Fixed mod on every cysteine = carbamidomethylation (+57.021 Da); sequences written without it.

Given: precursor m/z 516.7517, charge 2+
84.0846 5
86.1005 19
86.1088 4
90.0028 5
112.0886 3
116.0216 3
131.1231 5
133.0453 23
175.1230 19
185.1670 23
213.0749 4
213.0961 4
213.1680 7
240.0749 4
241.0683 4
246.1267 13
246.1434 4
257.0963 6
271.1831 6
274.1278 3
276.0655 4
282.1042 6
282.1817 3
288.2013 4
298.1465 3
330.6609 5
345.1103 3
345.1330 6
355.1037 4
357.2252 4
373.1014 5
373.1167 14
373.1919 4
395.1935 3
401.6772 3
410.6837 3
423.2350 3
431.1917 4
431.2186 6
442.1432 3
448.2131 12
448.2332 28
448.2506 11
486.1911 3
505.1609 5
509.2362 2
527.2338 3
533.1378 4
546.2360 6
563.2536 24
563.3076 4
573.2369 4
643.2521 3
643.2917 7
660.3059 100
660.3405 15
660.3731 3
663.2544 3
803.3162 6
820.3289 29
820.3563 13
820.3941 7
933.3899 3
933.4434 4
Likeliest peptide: VLCPDCLR (prob. 99%)
Calculated mass: 1031.4892 Da
Bond coverage: 6 of 7
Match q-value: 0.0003
Source protein: Methionine--tRNA ligase (metG, P56127)
Protein positions: 145-152
Observed mass: 1031.489 Da
Order not fixed by the main ion series: L7-R8
Peak labels: {"y5+": 660.31, "y3+": 448.23, "y4+": 563.25, "a2+": 185.17, "int(CPD)": 373.12, "y6+": 820.36, "y5-NH3+": 643.29, "y4-NH3+": 546.24, "y6-NH3+": 803.32, "y5++": 330.66, "y2+": 288.20, "int(DC)": 276.07, "b3+": 373.19, "y7+": 933.44, "Imm-R-NH3": 112.09, "y6-H2O++": 401.68, "y6++": 410.68}

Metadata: Sample details: organism: Helicobacter pylori. Proteolysis: trypsin.